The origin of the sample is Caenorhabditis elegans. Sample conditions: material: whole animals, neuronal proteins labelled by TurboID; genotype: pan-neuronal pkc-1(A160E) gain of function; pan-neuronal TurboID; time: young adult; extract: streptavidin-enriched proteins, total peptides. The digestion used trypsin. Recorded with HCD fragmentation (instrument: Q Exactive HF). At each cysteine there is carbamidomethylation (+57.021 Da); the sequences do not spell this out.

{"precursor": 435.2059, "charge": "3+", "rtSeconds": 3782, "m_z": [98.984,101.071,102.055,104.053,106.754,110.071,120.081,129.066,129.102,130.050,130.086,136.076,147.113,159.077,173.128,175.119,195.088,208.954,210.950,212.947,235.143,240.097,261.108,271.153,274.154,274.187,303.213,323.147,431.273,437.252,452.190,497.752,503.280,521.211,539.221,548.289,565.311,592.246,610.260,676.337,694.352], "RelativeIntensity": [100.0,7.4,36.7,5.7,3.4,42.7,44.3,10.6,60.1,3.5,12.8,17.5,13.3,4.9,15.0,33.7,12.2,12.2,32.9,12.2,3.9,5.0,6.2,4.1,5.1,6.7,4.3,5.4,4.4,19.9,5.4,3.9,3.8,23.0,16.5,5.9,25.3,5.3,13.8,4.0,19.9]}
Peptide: HGAGESAEQYVR, confident, 99%
Theoretical neutral mass: 1302.5953 Da
Precursor mass error: +0.5 ppm
Backbone bonds with an ion: 9 of 11
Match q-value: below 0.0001
From protein: Cuticle collagen dpy-5 (dpy-5, P91285)
Protein positions: 61-72
Organism: Caenorhabditis elegans
Measured neutral mass: 1302.596 Da
Fragment assignments:
110.071: imm H
102.055: imm E
175.119: y1
565.311: y4
521.211: b6-H2O
694.352: y5
437.252: y3
136.076: imm Y
539.221: b6
610.260: b7
195.088: b2
101.071: imm Q
274.187: y2
261.108: b6-H2O^2
548.289: y4-NH3
323.147: b4
452.190: b5
592.246: b7-H2O
676.337: y5-H2O